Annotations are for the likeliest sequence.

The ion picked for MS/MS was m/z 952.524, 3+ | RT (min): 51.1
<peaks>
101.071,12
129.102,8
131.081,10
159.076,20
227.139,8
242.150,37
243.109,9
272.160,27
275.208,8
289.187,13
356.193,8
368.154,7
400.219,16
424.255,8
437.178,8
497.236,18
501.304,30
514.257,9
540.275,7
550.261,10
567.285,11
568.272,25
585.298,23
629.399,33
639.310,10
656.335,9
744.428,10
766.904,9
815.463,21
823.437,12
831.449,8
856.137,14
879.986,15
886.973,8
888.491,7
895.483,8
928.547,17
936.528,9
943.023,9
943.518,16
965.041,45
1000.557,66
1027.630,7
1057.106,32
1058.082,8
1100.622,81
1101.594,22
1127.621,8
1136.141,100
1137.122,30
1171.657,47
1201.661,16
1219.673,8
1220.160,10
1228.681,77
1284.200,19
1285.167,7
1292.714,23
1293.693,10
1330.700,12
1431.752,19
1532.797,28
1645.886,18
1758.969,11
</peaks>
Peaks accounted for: 275.21 -> y2, 501.30 -> y4, 629.40 -> y5, 744.43 -> y6, 815.46 -> y7, 928.55 -> y8, 1201.66 -> y10, 1330.70 -> y11, 1431.75 -> y12, 1532.80 -> y13, 766.90 -> y13^2, 1645.89 -> y14, 823.44 -> y14^2, 1758.97 -> y15, 879.99 -> y15^2, 936.53 -> y16^2, 965.04 -> y17^2, 1000.56 -> y18^2, 1057.11 -> y19^2, 1100.62 -> y20^2, 1136.14 -> y21^2, 1171.66 -> y22^2, 1228.68 -> y23^2, 1292.71 -> y24^2, 159.08 -> b2, 272.16 -> b3, 400.22 -> b4, 514.26 -> b5, 585.30 -> b6, 656.34 -> b7, 129.10 -> y1-H2O, 242.15 -> y4-H2O^2, 1127.62 -> y21-NH3^2, 1219.67 -> y23-H2O^2, 1220.16 -> y23-NH3^2, 1284.20 -> y24-NH3^2, 497.24 -> b5-NH3, 567.29 -> b6-H2O, 568.27 -> b6-NH3, 639.31 -> b7-NH3, 131.08 -> a2, 243.11 -> internal QN, 356.19 -> internal LQN, 101.07 -> Imm-Q
Candidate: SALQNAASIAGLLLTTEC(pam)VIADKPEKK
Match probability: 0.75
Measured neutral mass: 2854.550 Da

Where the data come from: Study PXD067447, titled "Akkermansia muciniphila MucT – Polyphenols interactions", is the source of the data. The biological source of the sample is Akkermansia muciniphila ATCC BAA-835. Sample conditions: strain: MucT (ATCC BAA-835); material: cells; medium: basal medium; treatment: vehicle control; time: 12 h. Digestion enzyme: trypsin. How were the spectra acquired? On Orbitrap Exploris 480, using HCD.